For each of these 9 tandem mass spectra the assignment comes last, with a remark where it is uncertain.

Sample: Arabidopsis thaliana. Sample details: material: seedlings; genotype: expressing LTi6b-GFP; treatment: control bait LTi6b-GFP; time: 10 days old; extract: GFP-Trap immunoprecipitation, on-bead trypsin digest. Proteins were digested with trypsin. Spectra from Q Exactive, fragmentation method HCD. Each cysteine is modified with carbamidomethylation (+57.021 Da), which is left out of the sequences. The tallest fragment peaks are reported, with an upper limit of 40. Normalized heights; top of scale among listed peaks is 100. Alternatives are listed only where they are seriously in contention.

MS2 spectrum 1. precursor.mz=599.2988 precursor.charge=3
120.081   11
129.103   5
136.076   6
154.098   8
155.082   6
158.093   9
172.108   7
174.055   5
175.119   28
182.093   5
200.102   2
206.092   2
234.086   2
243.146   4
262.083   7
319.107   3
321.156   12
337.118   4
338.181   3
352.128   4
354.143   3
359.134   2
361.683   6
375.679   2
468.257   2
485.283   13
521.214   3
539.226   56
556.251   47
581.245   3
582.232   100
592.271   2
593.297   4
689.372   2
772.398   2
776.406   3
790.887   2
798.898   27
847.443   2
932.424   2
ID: unknown

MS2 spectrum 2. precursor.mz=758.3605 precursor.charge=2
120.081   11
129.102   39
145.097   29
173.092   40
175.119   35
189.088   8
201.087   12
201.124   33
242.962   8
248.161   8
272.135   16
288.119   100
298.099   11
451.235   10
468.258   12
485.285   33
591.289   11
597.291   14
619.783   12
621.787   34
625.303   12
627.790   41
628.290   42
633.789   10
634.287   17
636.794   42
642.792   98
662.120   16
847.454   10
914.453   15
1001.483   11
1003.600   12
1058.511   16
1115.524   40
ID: TADLGGSSTTTEFTK
P(correct): 98%
Competing matches: none close
Theoretical neutral mass: 1514.7100 Da
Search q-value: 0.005
Interpreted peaks: 120.081 is immonium F, 129.102 is y1-H2O, 145.097 is a2, 173.092 is b2, 248.161 is y2, 288.119 is b3, 914.453 is y8, 1001.483 is y9, 1058.511 is y10, 1115.524 is y11

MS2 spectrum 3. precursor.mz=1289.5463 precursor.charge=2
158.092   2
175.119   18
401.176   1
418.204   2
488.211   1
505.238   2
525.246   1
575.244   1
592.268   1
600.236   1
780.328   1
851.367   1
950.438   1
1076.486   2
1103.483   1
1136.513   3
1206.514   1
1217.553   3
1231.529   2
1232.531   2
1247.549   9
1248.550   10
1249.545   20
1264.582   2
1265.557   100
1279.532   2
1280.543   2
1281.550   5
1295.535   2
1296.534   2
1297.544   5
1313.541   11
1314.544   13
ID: no peptide assigned

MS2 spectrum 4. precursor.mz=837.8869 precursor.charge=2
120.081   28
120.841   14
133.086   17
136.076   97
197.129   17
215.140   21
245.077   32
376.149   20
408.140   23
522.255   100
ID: EDYLAQNAFTPYDK
P(correct): 60%
Competing matches: none close
Interpreted peaks: 120.081 is immonium F, 136.076 is immonium Y, 245.077 is b2, 376.149 is internal PYD, 408.140 is b3, 522.255 is y4

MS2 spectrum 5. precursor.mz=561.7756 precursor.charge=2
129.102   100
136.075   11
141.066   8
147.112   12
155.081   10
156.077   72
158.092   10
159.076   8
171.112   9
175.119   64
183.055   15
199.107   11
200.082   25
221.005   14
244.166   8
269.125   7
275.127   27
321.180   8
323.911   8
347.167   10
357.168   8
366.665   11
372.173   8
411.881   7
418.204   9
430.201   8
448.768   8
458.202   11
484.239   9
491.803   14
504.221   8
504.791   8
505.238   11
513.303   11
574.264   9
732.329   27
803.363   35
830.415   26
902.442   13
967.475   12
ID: unassigned

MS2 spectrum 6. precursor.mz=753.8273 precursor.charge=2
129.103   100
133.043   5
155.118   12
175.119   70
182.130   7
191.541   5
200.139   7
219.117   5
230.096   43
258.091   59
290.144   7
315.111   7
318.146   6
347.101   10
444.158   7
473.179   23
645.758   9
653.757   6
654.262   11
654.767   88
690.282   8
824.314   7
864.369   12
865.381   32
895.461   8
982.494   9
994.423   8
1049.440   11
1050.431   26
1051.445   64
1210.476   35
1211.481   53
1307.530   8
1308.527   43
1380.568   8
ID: no reliable match

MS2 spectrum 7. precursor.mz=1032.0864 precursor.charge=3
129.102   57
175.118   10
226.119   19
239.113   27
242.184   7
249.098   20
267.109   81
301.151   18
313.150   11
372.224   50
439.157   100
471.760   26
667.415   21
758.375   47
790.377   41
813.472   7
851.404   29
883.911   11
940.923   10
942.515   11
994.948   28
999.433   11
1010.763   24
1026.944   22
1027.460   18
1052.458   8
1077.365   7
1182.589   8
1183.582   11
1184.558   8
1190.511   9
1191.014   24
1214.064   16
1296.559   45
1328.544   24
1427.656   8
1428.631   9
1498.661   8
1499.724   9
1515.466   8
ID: HEGDPDFEDGDDADFPM[Oxidation]MDEGRQPLSR
P(correct): 50%
Competing matches: HEGDPDFEDGDDADFPMM[Oxidation]DEGRQPLSR, 40%
Localization is not certain.
Interpreted peaks, taking the likeliest candidate: 175.118 is y1, 226.119 is internal QP, 239.113 is a2, 249.098 is b2-H2O, 267.109 is b2, 439.157 is b4, 471.760 is y8²⁺, 758.375 is y13-CH4SO²⁺, 790.377 is y13²⁺, 813.472 is y7, 940.923 is y16²⁺, 942.515 is y8, 994.948 is y18-CH4SO²⁺, 1026.944 is y18²⁺, 1296.559 is y23-CH4SO²⁺, 1328.544 is y23²⁺

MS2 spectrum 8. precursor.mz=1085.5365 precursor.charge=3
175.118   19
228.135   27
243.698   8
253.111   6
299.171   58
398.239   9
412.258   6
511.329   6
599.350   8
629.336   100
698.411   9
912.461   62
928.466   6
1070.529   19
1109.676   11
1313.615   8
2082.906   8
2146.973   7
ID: INALVATAQKVPEDGWTM[Oxidation]QDGTPWPGNSVR
P(correct): 90%
Competing matches: none close
Theoretical neutral mass: 3253.5826 Da
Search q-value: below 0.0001
Interpreted peaks: 175.118 is y1, 228.135 is b2, 299.171 is b3, 398.239 is internal NALV, 412.258 is b4, 511.329 is b5, 629.336 is y6, 912.461 is y8, 1070.529 is y10, 1109.676 is b11, 1313.615 is y12

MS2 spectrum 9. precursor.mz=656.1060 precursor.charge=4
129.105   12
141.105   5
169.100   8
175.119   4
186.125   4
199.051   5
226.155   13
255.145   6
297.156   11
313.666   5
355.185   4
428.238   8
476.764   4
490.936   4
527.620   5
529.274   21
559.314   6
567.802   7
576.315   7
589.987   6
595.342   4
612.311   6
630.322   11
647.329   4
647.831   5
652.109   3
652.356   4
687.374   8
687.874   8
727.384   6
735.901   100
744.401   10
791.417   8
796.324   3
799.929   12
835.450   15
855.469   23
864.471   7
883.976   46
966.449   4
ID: RKEDTPKPAQPGQAPRPAGGAPAAPR
P(correct): 90%
Competing matches: none close
Theoretical neutral mass: 2620.3946 Da
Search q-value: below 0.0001
Interpreted peaks: 175.119 is y1, 226.155 is internal PK, 255.145 is y2-NH3, 297.156 is internal PAQ, 355.185 is b6-H2O²⁺, 428.238 is b7²⁺, 476.764 is b8²⁺, 490.936 is y16³⁺, 529.274 is b4, 559.314 is y12²⁺, 567.802 is b10-NH3²⁺, 576.315 is b10²⁺, 612.311 is b5-H2O, 630.322 is b5, 687.374 is y15²⁺, 687.874 is y15²⁺ M+1, 735.901 is y16²⁺, 791.417 is y17-NH3²⁺, 799.929 is y17²⁺, 835.450 is y18²⁺, 855.469 is b7, 864.471 is y10, 883.976 is y19²⁺